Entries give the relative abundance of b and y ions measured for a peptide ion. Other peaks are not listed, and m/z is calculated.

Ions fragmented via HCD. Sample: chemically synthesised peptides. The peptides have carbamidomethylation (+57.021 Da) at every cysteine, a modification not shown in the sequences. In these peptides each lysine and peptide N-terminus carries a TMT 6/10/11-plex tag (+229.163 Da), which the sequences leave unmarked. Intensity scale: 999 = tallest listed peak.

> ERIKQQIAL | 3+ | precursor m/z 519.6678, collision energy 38
132.1019 574 y1
203.1390 659 y2
258.1606 255 b2++
314.7026 42 b3++
316.2231 42 y3
359.2128 170 b1
444.2816 42 y4
493.3316 361 b4++
515.3139 42 b2
557.3608 404 b5++
572.3402 64 y5
621.3901 999 b6++
628.3979 106 b3
677.9322 425 b7++
713.4507 234 b8++
1042.6823 42 y7

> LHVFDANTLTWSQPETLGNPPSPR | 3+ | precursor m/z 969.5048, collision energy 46
175.1190 100 y1
240.6602 120 b2++
272.1717 110 y2
290.1944 140 b3++
343.2543 450 b1
359.2037 40 y3
363.7286 50 b4++
421.2421 659 b5++
456.2565 90 y4
456.7607 140 b6++
480.3132 999 b2
513.7822 120 b7++
534.2776 10 y10++
553.3093 370 y5
564.3060 20 b8++
579.3816 430 b3
667.3522 40 y6
724.3737 110 y7
726.4500 110 b4
837.4577 50 y8
841.4769 310 b5
912.5141 90 b6
938.5054 70 y9
1026.5570 80 b7
1067.5480 30 y10
1120.5811 10 b18++
1127.6046 20 b8
1164.6007 160 y11
1240.6887 10 b9
1292.6593 10 y12
1379.6914 20 y13

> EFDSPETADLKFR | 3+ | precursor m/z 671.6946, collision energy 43
175.1190 390 y1
322.1874 100 y2
359.2128 460 b1
396.7683 160 y4++
506.2812 200 b2
540.3242 40 y7++
621.3082 999 b3
653.3718 20 y9++
679.4453 20 y3
696.8879 20 y10++
708.3402 420 b4
792.5293 160 y4
805.3929 20 b5
907.5563 30 y5
934.4355 70 b6
978.5934 40 y6
1035.4833 10 b7
1079.6411 40 y7
1208.6836 20 y8
1221.5472 30 b9
1305.7365 40 y9
1392.7684 10 y10

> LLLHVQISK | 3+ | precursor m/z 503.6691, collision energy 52
343.2543 809 b1
353.7443 30 b4++
376.2757 120 y1
456.3383 999 b2
463.3078 250 y2
569.4224 480 b3
576.3918 60 y3
704.4504 20 y4
706.4813 20 b4